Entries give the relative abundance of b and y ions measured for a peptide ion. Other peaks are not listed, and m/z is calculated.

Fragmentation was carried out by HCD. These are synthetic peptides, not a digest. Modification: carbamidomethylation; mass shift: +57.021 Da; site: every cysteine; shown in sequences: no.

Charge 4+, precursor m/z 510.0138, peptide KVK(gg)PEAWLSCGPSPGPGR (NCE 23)
228.171 3 b2
242.137 50 y5++
329.193 8 y3
334.180 8 y7++
348.706 3 b5++
384.224 8 b6++
386.215 17 y4
442.706 4 y9++
457.568 2 b11+++
470.309 9 b3
483.267 100 y5
486.222 13 y10++
518.929 5 b13+++
533.806 11 b8++
542.764 10 y11++
570.299 13 y6
577.322 5 b9++
635.803 3 y12++
657.337 3 b10++
667.352 7 y7
671.322 2 y13++
685.848 34 b11++
696.404 5 b5
724.374 8 y8
734.374 3 b12++
767.441 17 b6
777.890 14 b13++
884.404 2 y9
953.520 10 b7
971.436 2 y10
1066.604 3 b8
1153.636 2 b9

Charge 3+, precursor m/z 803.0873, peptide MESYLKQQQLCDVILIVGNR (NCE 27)
175.119 18 y1
261.090 47 b2
346.183 59 y3
348.122 12 b3
445.252 71 y4
511.186 6 b4
558.336 100 y5
568.774 12 b9++
624.270 18 b5
625.316 18 b10++
705.331 12 b11++
752.365 12 b6
762.845 53 b12++
784.504 88 y7
812.379 29 b13++
868.921 35 b14++
880.423 18 b7
883.572 24 y8
892.496 29 y15++
925.463 18 b15++
949.038 12 y16++
998.599 47 y9
1008.482 12 b8
1030.570 12 y17++
1031.539 12 b17++
1074.086 41 y18++
1136.541 18 b9
1158.630 47 y10
1249.625 18 b10
1271.714 18 y11

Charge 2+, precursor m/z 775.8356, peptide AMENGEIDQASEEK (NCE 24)
147.113 11 y1
203.085 58 b2
276.155 13 y2
332.127 22 b3
405.198 15 y3
446.170 13 b4
492.230 41 y4
503.192 9 b5
563.267 30 y5
610.276 7 y11++
632.234 15 b6
674.797 39 y12++
691.326 21 y6
740.317 22 y13++
745.319 11 b7
806.353 100 y7
860.345 5 b8
919.437 84 y8
988.404 7 b9
1048.479 23 y9
1059.441 9 b10
1105.501 61 y10
1146.473 4 b11
1219.544 59 y11
1348.586 33 y12

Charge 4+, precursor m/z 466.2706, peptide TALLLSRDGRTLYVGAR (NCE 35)
173.092 27 b2
175.119 14 y1
286.176 2 b3
303.178 6 y3
402.246 5 y4
450.913 4 y12+++
488.607 19 y13+++
496.785 64 y9++
520.635 3 b14+++
526.302 47 y14+++
554.299 3 y10++
563.997 100 y15+++
565.309 5 y5
587.676 38 y16+++
678.393 2 y6
732.408 1 y13++
779.441 3 y7
780.449 8 b14++

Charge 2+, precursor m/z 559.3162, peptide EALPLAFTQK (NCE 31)
147.113 3 y1
201.087 52 b2
275.171 3 y2
314.171 7 b3
376.219 9 y3
402.734 81 y7++
459.276 9 y8++
523.287 11 y4
594.325 27 y5
707.409 14 y6
804.461 100 y7
917.545 6 y8

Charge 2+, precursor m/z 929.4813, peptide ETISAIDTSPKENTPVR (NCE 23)
175.119 13 y1
344.182 8 b3
371.240 11 y3
431.214 7 b4
502.251 26 b5
564.804 6 y10++
586.331 14 y5
615.335 13 b6
622.318 11 y11++
678.859 27 y12++
714.378 18 y13++
730.362 17 b7
757.894 87 y14++
814.436 38 y15++
831.409 10 b8
843.468 7 y7
864.960 27 y16++
940.521 100 y8
1027.553 43 y9
1128.601 64 y10
1243.628 94 y11
1356.712 45 y12
1427.749 18 y13
1487.722 10 b14
1514.781 20 y14
1683.844 9 b16

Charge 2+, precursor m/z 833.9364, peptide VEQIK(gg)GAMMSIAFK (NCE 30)
147.113 13 y1
229.118 21 b2
294.181 21 y2
357.177 81 b3
365.218 27 y3
470.261 13 b4
478.302 8 y4
565.334 16 y5
599.310 13 y10++
655.852 11 y11++
696.375 16 y6
712.399 18 b5
719.881 6 y12++
784.402 5 y13++
827.415 17 y7
898.453 10 y8
955.474 100 y9
971.498 5 b8
1189.570 3 b10
1197.612 49 y10
1310.696 17 y11

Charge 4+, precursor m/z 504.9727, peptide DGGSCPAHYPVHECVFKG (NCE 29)
173.056 32 b2
204.134 22 y2
230.077 8 b3
351.203 10 y3
438.705 10 y7++
450.271 2 y4
458.220 12 y11+++
481.899 6 y12+++
514.250 100 y13+++
536.766 20 y9++
567.594 51 y14+++
596.605 26 y15+++
615.612 50 y16+++
618.298 24 y10++
634.619 26 y17+++
686.827 12 y11++
722.346 6 y12++
739.344 8 y6
770.872 44 y13++
850.887 4 y14++
876.403 5 y7
1072.524 8 y9

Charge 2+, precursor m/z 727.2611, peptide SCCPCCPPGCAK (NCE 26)
147.113 2 y1
218.150 3 y2
248.070 22 b2
378.181 2 y3
408.101 27 b3
435.202 2 y4
475.188 2 y8++
505.153 1 b4
523.714 21 y9++
532.255 8 y5
603.730 59 y10++
629.308 51 y6
665.184 3 b5
683.745 4 y11++
789.338 11 y7
825.215 9 b6
922.267 1 b7
949.369 6 y8
1046.422 100 y9
1206.452 21 y10
1236.372 2 b10
1307.409 1 b11

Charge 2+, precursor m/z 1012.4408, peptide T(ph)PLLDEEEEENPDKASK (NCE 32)
147.113 7 y1
234.145 19 y2
305.182 32 y3
392.158 22 b3
433.277 32 y4
645.357 67 y6
749.312 7 b6
759.400 29 y7
816.865 32 y14++
873.407 29 y15++
888.442 23 y8
921.934 100 y16++
1017.485 20 y9
1146.527 28 y10
1275.570 23 y11
1404.613 26 y12
1519.639 45 y13
1632.724 51 y14

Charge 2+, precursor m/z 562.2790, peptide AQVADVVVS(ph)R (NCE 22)
175.119 4 y1
200.103 100 b2
299.171 41 b3
342.117 6 y2
370.208 13 b4
441.186 5 y3
462.731 5 y8++
485.235 7 b5
526.760 4 y9++
540.254 16 y4
584.304 10 b6
639.323 12 y5
683.372 5 b7
754.349 25 y6
782.441 2 b8
825.387 69 y7
924.455 79 y8

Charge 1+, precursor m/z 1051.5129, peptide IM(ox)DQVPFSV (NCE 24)
261.127 3 b2
376.154 2 b3
449.239 39 y4
504.212 13 b4
548.308 7 y5
603.281 100 b5
700.333 2 b6
791.393 2 y7
847.402 9 b7
934.434 11 b8

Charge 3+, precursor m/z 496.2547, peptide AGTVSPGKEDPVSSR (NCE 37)
129.066 4 b2
175.119 5 y1
230.114 10 b3
262.151 3 y2
273.156 8 y5++
349.183 18 y3
448.251 9 y4
459.238 7 y8++
487.749 10 y9++
536.275 37 y10++
545.304 100 y5
579.791 22 y11++
660.331 14 y6
708.360 1 y14++
789.374 19 y7
917.469 4 y8
974.490 12 y9
1071.543 4 y10

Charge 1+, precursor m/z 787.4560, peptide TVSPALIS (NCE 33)
201.123 52 b2
219.134 9 y2
288.155 48 b3
332.218 13 y3
385.208 15 b4
456.245 74 b5
500.308 100 y5
569.329 91 b6
587.340 20 y6
682.413 24 b7